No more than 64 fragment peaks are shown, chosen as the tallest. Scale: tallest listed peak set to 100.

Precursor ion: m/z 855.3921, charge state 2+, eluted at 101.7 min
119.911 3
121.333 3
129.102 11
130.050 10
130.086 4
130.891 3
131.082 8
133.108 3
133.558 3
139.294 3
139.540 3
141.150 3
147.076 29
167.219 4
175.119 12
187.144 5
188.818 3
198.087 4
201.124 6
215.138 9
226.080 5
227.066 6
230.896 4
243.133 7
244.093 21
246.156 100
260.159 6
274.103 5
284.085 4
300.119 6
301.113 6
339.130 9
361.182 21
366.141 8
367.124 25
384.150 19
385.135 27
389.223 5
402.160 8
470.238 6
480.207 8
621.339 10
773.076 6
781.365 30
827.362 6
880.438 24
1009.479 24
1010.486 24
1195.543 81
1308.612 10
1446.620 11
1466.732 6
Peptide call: QDGTLGEEVC(+57.02)FIDAR (very strong, 99%)
Modifications: carbamidomethylation on C10 | Formula: C71H112N20O27S | Calculated mass: 1708.7726 Da | Error: -1.8 ppm | Bond coverage: 11 of 14 | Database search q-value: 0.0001 | Protein: Single-stranded DNA-binding protein (ssb, O25841) | Residues: 40-54 | Organism: Helicobacter pylori | Order not shown by the fragments: Q1-D2, G6-E7, F11-I12
Assigned peaks: 175.12 y1; 246.16 y2; 361.18 y3; 621.34 y5; 781.37 y6; 880.44 y7; 1009.48 y8; 1195.54 y10; 1308.61 y11; 244.09 b2; 301.11 b3; 402.16 b4; 226.08 b2-H2O; 227.07 b2-NH3; 284.09 b3-NH3; 384.15 b4-H2O; 385.14 b4-NH3; 1446.62 b13-H2O; 187.14 internal TL-CO; 215.14 internal TL; 274.10 internal DGT; 1010.49 y8 iso1

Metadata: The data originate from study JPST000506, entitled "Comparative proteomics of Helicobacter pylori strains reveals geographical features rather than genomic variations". Conditions of this sample: organism: Helicobacter pylori. Protein cleavage by trypsin.